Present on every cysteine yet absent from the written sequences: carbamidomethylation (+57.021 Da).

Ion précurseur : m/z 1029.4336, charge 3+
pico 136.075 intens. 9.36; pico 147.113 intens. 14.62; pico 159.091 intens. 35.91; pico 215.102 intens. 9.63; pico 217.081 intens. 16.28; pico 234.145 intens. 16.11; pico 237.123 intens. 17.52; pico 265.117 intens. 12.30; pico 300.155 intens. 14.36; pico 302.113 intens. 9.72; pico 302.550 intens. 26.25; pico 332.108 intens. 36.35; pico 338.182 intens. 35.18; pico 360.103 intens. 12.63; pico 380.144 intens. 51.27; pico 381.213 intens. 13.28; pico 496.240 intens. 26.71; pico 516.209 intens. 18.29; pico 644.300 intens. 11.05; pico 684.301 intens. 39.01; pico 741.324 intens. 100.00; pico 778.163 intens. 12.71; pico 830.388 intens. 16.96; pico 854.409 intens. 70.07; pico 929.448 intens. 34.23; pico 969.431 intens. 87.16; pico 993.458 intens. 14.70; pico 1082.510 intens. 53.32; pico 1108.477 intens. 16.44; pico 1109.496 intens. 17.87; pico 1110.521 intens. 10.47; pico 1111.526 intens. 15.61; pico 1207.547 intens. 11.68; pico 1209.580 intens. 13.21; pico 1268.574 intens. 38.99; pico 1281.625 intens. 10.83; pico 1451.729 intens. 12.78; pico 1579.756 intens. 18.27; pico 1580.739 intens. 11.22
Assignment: VDWDKWVDEDEDDGNGELDLGGMDFSK
Match probability: 99%
Mods: none | Intensity explained: 63% | Bond coverage: 15 of 26 | Organism: Cajanus cajan | Precursor neutral mass: 3085.279 Da
Explained peaks:
pico 136.075 intens. 9.36 ?; pico 147.113 intens. 14.62 y1; pico 159.091 intens. 35.91 imm W; pico 215.102 intens. 9.63 b2; pico 217.081 intens. 16.28 ?; pico 234.145 intens. 16.11 y2; pico 237.123 intens. 17.52 ?; pico 265.117 intens. 12.30 ?; pico 300.155 intens. 14.36 internal GEL; pico 302.113 intens. 9.72 internal DW; pico 302.550 intens. 26.25 ?; pico 332.108 intens. 36.35 ?; pico 338.182 intens. 35.18 ?; pico 360.103 intens. 12.63 internal DED; pico 380.144 intens. 51.27 ?; pico 381.213 intens. 13.28 y3; pico 496.240 intens. 26.71 y4; pico 516.209 intens. 18.29 b4; pico 644.300 intens. 11.05 b5; pico 684.301 intens. 39.01 y6; pico 741.324 intens. 100.00 y7; pico 778.163 intens. 12.71 ?; pico 830.388 intens. 16.96 b6; pico 854.409 intens. 70.07 y8; pico 929.448 intens. 34.23 b7; pico 969.431 intens. 87.16 y9; pico 993.458 intens. 14.70 ?; pico 1082.510 intens. 53.32 y10; pico 1108.477 intens. 16.44 ?; pico 1109.496 intens. 17.87 ?; pico 1110.521 intens. 10.47 ?; pico 1111.526 intens. 15.61 ?; pico 1207.547 intens. 11.68 ?; pico 1209.580 intens. 13.21 ?; pico 1268.574 intens. 38.99 y12; pico 1281.625 intens. 10.83 ?; pico 1451.729 intens. 12.78 ?; pico 1579.756 intens. 18.27 ?; pico 1580.739 intens. 11.22 ?

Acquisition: organism=Cajanus cajan. Protein digestion was performed with trypsin. Measured on Q Exactive HF.